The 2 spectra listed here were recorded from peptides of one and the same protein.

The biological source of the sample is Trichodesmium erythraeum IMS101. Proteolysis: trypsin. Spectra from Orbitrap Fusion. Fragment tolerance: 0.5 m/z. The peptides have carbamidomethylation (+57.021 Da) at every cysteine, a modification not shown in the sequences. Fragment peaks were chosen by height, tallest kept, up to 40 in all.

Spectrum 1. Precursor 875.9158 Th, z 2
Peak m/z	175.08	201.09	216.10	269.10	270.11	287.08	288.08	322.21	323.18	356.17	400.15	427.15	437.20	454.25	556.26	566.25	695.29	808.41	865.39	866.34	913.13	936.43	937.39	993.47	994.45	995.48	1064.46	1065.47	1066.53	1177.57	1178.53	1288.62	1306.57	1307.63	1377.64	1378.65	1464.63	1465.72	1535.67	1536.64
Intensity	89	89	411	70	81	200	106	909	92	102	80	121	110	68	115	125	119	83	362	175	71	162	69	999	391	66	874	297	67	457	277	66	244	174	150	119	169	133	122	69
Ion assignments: y1 +R at 175.08; y2 +F at 322.21; y3 +D at 437.20; y4 +E at 566.25; y5 +E at 695.29; y6 +L at 808.41; y7 +G at 865.39; y8 +A at 936.43; y9 +G at 993.47; y10 +A at 1064.46; y11 +L at 1177.57; y12 +E at 1306.57; y13 +A at 1377.64; y14 +S at 1464.63; y15 +A at 1535.67; b2 +SQ at 216.10; b3 +A at 287.08; y12-H2O at 1288.62; b3-H2O at 269.10; b3-NH3 at 270.11; b4-H2O at 356.17; b5-H2O at 427.15; b6-H2O at 556.26; y7 13C at 866.34; y8 13C at 937.39; y9 13C at 994.45; y10 13C at 1065.47; y11 13C at 1178.53; y12 13C at 1307.63; y13 13C at 1378.65; y14 13C at 1465.72; y15 13C at 1536.64
Candidates, best first:
* SQASAELAGAGLEEDFR 99%

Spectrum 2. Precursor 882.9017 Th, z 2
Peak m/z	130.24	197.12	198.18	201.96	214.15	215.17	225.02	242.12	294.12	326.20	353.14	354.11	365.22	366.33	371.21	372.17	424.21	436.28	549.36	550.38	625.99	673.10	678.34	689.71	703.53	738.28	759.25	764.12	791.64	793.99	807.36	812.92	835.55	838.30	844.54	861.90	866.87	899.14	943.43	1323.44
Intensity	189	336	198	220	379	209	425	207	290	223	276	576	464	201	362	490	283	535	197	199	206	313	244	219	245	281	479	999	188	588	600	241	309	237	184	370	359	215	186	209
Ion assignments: y2 +M(+15.99)K at 294.12; y3 +A at 365.22; y4 +A at 436.28; y5 +L at 549.36; y6 +E at 678.34; y12 at 1323.44; b2 +QL at 242.12; b3 +E at 371.21; b3-H2O at 353.14; b3-NH3 at 354.11; b4-H2O at 424.21; a2 at 214.15
Candidates, best first:
* QLEANSDVDDELAAM(+15.99)K 99%

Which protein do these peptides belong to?
Phage shock protein A, PspA (Tery_4082, Q10XD3).

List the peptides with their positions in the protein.
SQASAELAGAGLEEDFR (182-198), QLEANSDVDDELAAMK (199-214).

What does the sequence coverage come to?
Coverage by residue: 33 of 254 (13%).